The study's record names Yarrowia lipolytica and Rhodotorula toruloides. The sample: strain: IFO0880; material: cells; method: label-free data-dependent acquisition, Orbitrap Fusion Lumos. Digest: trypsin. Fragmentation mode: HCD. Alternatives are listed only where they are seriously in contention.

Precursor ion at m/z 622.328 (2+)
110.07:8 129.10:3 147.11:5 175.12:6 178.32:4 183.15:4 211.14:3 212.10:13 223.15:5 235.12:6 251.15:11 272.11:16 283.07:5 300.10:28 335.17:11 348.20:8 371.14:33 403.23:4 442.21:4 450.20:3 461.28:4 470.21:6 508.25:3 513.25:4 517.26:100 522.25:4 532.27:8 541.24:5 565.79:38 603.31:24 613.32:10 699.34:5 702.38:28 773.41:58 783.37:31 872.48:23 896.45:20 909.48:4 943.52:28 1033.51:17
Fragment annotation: 147.11 is y1, 335.17 is y3, 450.20 is y4, 783.37 is y7, 896.45 is y8, 1033.51 is y9, 517.26 is y9(2+), 565.79 is y10(2+), 211.14 is b2, 348.20 is b3, 461.28 is b4, 909.48 is b8, 129.10 is y1-18, 508.25 is y9-18(2+), 183.15 is a2, 613.32 is p-18(2+), 223.15 is internal HL-28, 235.12 is internal PH, 251.15 is internal HL, 110.07 is immonium H
Candidate: LPHLGYLDGMK
Confidence in the match: almost certain, 99%
PTMs: none; Elemental formula: C57H90N14O15S; Monoisotopic mass: 1242.6431 Da; Bond coverage: 7 of 10; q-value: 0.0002; Precursor neutral mass: 1242.641 Da; Residues the ladder does not order: G5-L7, G9-M10